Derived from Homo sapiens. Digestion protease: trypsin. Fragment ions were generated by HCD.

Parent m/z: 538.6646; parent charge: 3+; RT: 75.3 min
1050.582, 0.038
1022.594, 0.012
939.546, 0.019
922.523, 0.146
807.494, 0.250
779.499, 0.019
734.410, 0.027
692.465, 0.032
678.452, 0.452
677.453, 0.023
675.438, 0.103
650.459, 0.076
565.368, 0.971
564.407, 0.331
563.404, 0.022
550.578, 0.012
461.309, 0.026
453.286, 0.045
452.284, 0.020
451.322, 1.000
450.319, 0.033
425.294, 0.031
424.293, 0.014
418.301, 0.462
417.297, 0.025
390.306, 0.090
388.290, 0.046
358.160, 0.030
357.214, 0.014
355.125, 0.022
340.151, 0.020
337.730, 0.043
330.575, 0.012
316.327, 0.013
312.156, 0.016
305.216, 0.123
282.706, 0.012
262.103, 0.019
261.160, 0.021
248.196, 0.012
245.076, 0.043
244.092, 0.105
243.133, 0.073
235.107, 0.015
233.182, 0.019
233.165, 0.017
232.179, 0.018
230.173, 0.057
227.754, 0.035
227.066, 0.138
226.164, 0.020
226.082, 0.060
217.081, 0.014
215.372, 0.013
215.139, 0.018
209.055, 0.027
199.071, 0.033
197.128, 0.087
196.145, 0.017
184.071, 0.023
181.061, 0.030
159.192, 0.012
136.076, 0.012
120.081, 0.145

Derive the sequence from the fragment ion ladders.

For precursor m/z 538.6646 and charge 3+: neutral mass 1612.972 Da.

y ladder (C-terminus first), start = water + proton (19.018):
y1 451.322: +432.304 = K(+304.21)
y2 564.407: +113.085 = L/I
y3 692.465: +128.058 = Q
Subtract the last y ion from the whole peptide (MH+): 921.51 = residues not identified by this step

b ladder as read from the N-terminus, with a proton (1.007) as the base:
b1 418.301: +417.294 = L/I with the terminal +304.21
b2 565.368: +147.067 = F
b3 678.452: +113.084 = L/I
b4 807.494: +129.042 = E
b5 922.523: +115.029 = D
b6 1050.582: +128.059 = Q
Final b -> MH+ less water: 545.39 = possibly K(+304.21) + L/I (order not shown)

The matching sequence is [TMTpro]-LFLEDQLK[TMTpro], which has a calculated mass of 1612.969 Da. Telling L from I takes more than these masses.

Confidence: 0.99
Marked peaks:
* 451.322 = y1
* 565.368 = b2
* 418.301 = b1
* 678.452 = b3
* 564.407 = y2
* 807.494 = b4
* 922.523 = b5
* 120.081 = immonium F
* 227.066 = internal ED-H2O
* 305.216 = tag ion
* 244.092 = internal DQ
* 675.438 = y3-NH3
* 390.306 = a1
* 650.459 = a3
* 243.133 = internal LE
* 245.076 = internal ED
* 1050.582 = b6
* 692.465 = y3
* 358.160 = internal LED
* 261.160 = internal FL
* 340.151 = internal LED-H2O
* 226.164 = y1++
* 779.499 = a4
* 215.139 = internal LE-CO
* 233.165 = internal FL-CO
* 217.081 = internal ED-CO
* 282.706 = y2++